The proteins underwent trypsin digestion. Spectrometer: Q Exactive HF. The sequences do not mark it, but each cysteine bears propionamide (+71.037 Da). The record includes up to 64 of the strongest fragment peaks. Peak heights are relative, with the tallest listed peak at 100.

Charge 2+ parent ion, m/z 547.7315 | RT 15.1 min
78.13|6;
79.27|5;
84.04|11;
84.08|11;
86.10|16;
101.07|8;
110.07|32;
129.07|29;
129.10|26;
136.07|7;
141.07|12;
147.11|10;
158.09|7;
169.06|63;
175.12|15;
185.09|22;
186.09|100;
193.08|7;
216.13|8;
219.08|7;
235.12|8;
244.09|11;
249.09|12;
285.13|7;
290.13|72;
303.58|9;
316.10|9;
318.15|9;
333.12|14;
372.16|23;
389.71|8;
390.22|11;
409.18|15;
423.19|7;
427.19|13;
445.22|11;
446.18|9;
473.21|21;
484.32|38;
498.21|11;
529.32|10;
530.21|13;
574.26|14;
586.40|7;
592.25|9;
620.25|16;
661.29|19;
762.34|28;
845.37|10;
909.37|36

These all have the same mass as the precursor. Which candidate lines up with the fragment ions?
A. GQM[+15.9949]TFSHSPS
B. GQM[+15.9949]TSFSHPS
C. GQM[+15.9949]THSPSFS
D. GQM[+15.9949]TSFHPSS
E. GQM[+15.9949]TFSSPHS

Answer: D
Ion matches (b and y): 7 for A, 7 for B, 5 for C, 9 for D and 6 for E.

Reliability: 99%
Explained peaks: {"y2": 193.08, "y3": 290.13, "y4": 427.19, "y5": 574.26, "y6": 661.29, "y7": 762.34, "y8": 909.37, "b2": 186.09, "b3": 333.12, "y4-H2O": 409.18, "y8-CH4SO": 845.37, "y8-H2O²⁺": 446.18, "b2-NH3": 169.06, "b3-NH3": 316.10, "a2": 158.09, "internal-PS": 185.09, "internal-HP": 235.12, "internal-M[+15.9949]T": 249.09, "internal-SFH": 372.16, "internal-TSFH": 473.21, "Imm-Q-NH3": 84.04, "Imm-Q": 101.07, "Imm-H": 110.07}